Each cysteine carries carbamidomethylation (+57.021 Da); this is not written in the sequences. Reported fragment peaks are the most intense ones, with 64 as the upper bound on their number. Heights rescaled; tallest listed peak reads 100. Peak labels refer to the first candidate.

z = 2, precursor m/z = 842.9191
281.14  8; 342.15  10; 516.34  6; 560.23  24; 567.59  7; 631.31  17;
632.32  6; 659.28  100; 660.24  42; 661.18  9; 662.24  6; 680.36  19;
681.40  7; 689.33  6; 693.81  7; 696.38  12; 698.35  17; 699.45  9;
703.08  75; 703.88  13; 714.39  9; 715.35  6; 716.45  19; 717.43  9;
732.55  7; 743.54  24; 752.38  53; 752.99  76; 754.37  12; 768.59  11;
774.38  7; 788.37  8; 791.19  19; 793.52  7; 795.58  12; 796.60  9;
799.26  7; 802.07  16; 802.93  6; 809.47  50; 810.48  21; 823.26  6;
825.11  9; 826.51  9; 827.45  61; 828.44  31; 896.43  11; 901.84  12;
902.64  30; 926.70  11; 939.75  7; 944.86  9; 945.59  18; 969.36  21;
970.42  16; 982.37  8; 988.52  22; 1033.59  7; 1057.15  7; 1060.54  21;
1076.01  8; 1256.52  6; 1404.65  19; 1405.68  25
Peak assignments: none
Candidate: unidentified
Neutral mass: 1683.824 Da

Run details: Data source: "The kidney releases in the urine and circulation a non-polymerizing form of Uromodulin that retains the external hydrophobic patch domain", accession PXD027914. Species sampled: Homo sapiens. Conditions of this sample: method: Orbitrap Fusion Lumos, chymotrypsin digest, CID. The digest was prepared with chymotrypsin. Acquired with CID fragmentation. Expect fragment mass errors of up to 0.5 m/z.